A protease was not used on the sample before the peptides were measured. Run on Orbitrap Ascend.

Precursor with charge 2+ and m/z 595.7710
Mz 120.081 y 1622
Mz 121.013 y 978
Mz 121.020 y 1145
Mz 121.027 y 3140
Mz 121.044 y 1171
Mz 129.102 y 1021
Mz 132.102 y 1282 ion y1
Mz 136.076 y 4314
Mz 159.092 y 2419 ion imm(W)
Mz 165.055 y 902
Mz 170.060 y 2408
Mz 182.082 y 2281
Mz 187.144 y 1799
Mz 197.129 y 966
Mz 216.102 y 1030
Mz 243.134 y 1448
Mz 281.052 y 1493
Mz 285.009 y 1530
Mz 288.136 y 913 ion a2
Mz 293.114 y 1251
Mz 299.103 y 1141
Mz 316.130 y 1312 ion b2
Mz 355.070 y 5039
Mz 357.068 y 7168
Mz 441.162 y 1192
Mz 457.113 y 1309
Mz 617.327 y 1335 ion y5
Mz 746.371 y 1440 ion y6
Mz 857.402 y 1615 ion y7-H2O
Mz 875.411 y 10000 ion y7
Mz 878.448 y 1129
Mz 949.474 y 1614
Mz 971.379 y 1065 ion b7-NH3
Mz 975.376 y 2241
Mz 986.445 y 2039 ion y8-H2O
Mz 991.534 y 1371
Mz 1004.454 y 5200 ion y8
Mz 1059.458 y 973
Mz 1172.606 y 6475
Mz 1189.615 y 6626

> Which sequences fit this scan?
WEEEEREAL
Conf.: very strong
Alternatives: none in contention

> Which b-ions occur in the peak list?
b2.

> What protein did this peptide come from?
Coiled-coil domain-containing protein 174 (CCDC174, Q6PII3), residues 218 to 226.